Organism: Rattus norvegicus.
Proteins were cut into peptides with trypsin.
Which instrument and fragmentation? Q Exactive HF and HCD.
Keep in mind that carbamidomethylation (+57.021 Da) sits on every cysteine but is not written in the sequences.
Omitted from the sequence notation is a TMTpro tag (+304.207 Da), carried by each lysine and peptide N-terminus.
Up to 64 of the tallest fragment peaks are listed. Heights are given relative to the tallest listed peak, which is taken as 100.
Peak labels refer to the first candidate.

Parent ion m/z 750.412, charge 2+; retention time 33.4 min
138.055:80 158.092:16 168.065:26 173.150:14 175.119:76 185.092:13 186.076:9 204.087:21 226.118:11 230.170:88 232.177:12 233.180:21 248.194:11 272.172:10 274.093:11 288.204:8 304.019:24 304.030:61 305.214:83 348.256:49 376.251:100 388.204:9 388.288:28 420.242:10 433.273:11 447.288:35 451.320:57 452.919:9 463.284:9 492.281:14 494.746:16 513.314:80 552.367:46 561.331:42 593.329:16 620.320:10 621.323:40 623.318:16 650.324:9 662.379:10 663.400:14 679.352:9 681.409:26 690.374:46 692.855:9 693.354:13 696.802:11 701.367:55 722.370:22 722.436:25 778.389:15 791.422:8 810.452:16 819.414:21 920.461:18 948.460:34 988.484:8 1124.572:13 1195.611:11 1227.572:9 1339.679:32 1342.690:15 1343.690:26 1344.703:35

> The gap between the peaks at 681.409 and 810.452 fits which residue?
A difference of 129.043 is observed; it matches glutamate (E), residue mass 129.043.

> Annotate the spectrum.
y1 +K = 451.320; y2 +T = 552.367; y3 +E = 681.409; y4 +E = 810.452; y7 +ANE = 1124.572; b1 +A = 376.251; b2 +A = 447.288; b3 +N = 561.331; b4 +E = 690.374; b5 +E = 819.414; b6 +E = 948.460; y3-H2O = 663.400; a1 = 348.256; a4 = 662.379; a5 = 791.422; a6 = 920.461; tag ion = 305.214

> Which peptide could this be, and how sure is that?
* AANEEETK (0.99)

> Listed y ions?
y1, y2, y3, y4 and y7.